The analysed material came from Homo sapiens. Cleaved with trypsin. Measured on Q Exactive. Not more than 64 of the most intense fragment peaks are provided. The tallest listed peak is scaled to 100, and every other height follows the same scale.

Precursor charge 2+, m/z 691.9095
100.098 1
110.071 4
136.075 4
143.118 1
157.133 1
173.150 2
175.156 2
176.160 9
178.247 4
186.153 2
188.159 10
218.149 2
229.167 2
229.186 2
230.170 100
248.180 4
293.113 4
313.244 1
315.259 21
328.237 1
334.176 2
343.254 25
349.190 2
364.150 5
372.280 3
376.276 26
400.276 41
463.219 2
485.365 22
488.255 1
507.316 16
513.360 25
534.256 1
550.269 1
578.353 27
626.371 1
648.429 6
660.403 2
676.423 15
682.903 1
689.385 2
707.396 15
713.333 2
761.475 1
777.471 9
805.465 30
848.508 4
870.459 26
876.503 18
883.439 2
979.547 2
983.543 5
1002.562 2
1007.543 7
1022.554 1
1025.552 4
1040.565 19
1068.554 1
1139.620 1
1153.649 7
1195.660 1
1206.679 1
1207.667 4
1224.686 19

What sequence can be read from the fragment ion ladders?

The precursor at m/z 691.9095, charge 2+, has a neutral mass of 1381.804 Da.

y series from the C-terminal end, starting value H2O + H+ (19.018):
y1 376.276: +357.258 = K(+229.16)
y2 507.316: +131.040 = M
y3 578.353: +71.037 = A
y4 707.396: +129.043 = E
y5 870.459: +163.063 = Y
y6 983.543: +113.084 = L/I
y7 1040.565: +57.022 = G
From the last y ion to the intact peptide (MH+): 342.25 = L/I with the terminal +229.16

From the N-terminus, the b series, with one proton (1.007) as its origin:
b1 343.254: +342.247 = L/I with the terminal +229.16
b2 400.276: +57.022 = G
b3 513.360: +113.084 = L/I
b4 676.423: +163.063 = Y
b5 805.465: +129.042 = E
b6 876.503: +71.038 = A
b7 1007.543: +131.040 = M
End of the b ladder to MH+ - H2O: 357.26 = K(+229.16)

Matched peptide: [TMT6plex]-LGIYEAMK[TMT6plex]. Calculated mass: 1381.805 Da. Caveat: nothing in these steps tells L from I.

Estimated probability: 0.99
Ion assignments: 230.170 [intact tag]; 400.276 [b2+]; 805.465 [b5+]; 578.353 [y3+]; 376.276 [y1+]; 870.459 [y5+]; 513.360 [b3+]; 343.254 [b1+]; 485.365 [a3+]; 315.259 [a1+]; 1040.565 [y7+]; 876.503 [b6+]; 507.316 [y2+]; 707.396 [y4+]; 676.423 [b4+]; 777.471 [a5+]; 1007.543 [b7+]; 648.429 [a4+]; 364.150 [int. YEA]; 983.543 [y6+]; 136.075 [immonium Y]; 293.113 [int. YE]; 848.508 [a6+]; 372.280 [a2+]; 979.547 [a7+]; 689.385 [y4-H2O+]; 334.176 [int. GIY]; 463.219 [int. GIYE]; 682.903 [parent-H2O++]; 1022.554 [y7-H2O+]